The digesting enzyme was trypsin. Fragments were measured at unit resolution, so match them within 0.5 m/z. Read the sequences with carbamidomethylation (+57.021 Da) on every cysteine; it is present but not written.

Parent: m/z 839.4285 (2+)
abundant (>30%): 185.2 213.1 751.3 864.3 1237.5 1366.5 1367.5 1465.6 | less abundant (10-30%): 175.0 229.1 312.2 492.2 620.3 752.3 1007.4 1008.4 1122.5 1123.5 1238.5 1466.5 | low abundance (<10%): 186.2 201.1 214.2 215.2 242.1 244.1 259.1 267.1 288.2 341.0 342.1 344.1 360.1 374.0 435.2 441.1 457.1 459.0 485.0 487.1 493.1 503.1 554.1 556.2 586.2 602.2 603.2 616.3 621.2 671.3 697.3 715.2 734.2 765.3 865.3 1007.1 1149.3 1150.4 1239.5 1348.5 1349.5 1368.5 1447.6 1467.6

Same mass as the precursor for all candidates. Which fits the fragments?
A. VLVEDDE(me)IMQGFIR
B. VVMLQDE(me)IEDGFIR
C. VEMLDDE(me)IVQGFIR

Select A (VLVEDDE(me)IMQGFIR). Matched b and y ions per candidate: 17 for A, 6 for B and 8 for C.

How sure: very likely, 90%
Annotated peaks:
m/z 175.0: y1
m/z 288.2: y2
m/z 435.2: y3
m/z 492.2: y4
m/z 620.3: y5
m/z 751.3: y6
m/z 864.3: y7
m/z 1007.4: y8
m/z 1122.5: y9
m/z 1237.5: y10
m/z 1366.5: y11
m/z 1465.6: y12
m/z 213.1: b2
m/z 312.2: b3
m/z 441.1: b4
m/z 556.2: b5
m/z 671.3: b6
m/z 602.2: y5-H2O
m/z 734.2: y6-NH3
m/z 1348.5: y11-H2O
m/z 1447.6: y12-H2O
m/z 185.2: a2
m/z 493.1: y4 iso1
m/z 621.2: y5 iso1
m/z 752.3: y6 iso1
m/z 865.3: y7 iso1
m/z 1008.4: y8 iso1
m/z 1123.5: y9 iso1
m/z 1238.5: y10 iso1
m/z 1367.5: y11 iso1
m/z 1466.5: y12 iso1